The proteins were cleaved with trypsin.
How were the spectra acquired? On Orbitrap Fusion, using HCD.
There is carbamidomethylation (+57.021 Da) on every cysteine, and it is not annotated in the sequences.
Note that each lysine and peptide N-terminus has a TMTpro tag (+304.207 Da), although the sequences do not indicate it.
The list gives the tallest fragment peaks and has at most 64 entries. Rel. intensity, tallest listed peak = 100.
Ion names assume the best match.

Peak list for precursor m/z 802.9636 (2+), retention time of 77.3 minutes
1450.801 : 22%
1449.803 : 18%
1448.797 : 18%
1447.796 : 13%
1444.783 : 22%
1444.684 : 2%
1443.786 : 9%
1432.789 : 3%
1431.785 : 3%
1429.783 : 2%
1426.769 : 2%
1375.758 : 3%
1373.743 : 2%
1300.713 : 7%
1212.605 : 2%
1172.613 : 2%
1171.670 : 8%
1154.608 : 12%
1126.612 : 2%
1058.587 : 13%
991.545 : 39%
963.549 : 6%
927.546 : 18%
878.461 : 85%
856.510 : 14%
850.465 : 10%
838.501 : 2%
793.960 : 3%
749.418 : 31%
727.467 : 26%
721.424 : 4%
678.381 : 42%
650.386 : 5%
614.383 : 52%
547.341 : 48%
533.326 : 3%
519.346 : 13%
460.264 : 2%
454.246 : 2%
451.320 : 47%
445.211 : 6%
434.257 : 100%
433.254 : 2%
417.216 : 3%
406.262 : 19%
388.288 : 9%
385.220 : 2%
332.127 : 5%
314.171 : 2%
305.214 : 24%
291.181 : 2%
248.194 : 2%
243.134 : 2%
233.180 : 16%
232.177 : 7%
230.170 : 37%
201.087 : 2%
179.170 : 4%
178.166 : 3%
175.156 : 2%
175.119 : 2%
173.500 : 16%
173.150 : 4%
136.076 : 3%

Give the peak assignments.
136.076 imm Y | 201.087 int AE | 243.134 int EI | 305.214 whole tag | 314.171 int AEI | 332.127 int MAE | 406.262 a1 | 434.257 b1 | 445.211 int IMAE | 451.320 y1 | 519.346 a2 | 547.341 b2 | 614.383 y2 | 650.386 a3 | 678.381 b3 | 721.424 a4 | 727.467 y3 | 749.418 b4 | 793.960 p-H2O++ | 838.501 y4-H2O | 850.465 a5 | 856.510 y4 | 878.461 b5 | 927.546 y5 | 963.549 a6 | 991.545 b6 | 1058.587 y6 | 1126.612 a7 | 1154.608 b7 | 1171.670 y7

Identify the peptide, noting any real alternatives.
EIMAEIYK (99%)

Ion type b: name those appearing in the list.
b1, b2, b3, b4, b5, b6 and b7.

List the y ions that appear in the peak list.
y1, y2, y3, y4, y5, y6 and y7.

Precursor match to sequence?
That is an error of -0.9 ppm, since the calculated m/z is 802.9643.

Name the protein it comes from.
Cathepsin B (Ctsb, P00787), residues 238 to 245.